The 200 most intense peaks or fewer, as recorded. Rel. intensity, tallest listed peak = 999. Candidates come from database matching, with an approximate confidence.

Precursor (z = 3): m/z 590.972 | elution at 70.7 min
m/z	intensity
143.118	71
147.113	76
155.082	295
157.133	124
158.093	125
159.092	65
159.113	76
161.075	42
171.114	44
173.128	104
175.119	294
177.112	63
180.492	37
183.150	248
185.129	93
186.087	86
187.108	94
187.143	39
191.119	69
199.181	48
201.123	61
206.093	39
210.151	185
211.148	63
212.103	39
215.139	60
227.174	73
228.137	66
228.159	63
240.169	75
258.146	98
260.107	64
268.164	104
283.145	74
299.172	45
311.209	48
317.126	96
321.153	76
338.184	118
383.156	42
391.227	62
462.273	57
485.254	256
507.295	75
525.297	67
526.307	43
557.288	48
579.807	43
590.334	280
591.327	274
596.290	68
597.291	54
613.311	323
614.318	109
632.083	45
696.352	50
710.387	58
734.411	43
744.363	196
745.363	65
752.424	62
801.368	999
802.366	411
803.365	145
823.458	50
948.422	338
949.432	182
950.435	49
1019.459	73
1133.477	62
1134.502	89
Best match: GPISVAINAFGMQFYR (confidence 0.99)
Mods: none | Molecular formula: C82H123N21O21S | Calculated monoisotopic mass: 1769.8923 Da | Cleavages seen: 11 of 15 | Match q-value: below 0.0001 | Protein: Cathepsin F (CTSF, Q9UBX1) | Organism: Homo sapiens
Identified fragments:
ion	m/z
y1 +R	175.119
y2 +Y	338.184
y3 +F	485.254
y4 +Q	613.311
y5 +M	744.363
y6 +G	801.368
y7 +F	948.422
y8 +A	1019.459
b2 +GP	155.082
b3 +I	268.164
b6 +SVA	525.297
b8 +IN	752.424
b9 +A	823.458
y1-NH3	158.093
y2-NH3	321.153
y4-NH3	596.290
b6-H2O	507.295
b8-H2O	734.411
a3	240.169
internal VA-CO	143.118
internal AI-CO	157.133
internal SV-CO	159.113
internal VA	171.114
internal IS-CO	173.128
internal AI	185.129
internal NA	186.087
internal SV	187.108
internal IS	201.123
internal SVA	258.146
internal MQ	260.107
internal AIN	299.172
internal GMQ	317.126
y4-NH3 isotope	597.291
y4 isotope	614.318
y5 isotope	745.363
y6 isotope	802.366
y6 2nd isotope	803.365
y7 isotope	949.432
y7 2nd isotope	950.435

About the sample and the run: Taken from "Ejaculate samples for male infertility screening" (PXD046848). Taxon: Homo sapiens. Sample conditions: material: whole ejaculate; clinical group: healthy normozoospermic fertile. Peptides were generated by digestion with trypsin. MS/MS acquired on Q Exactive HF.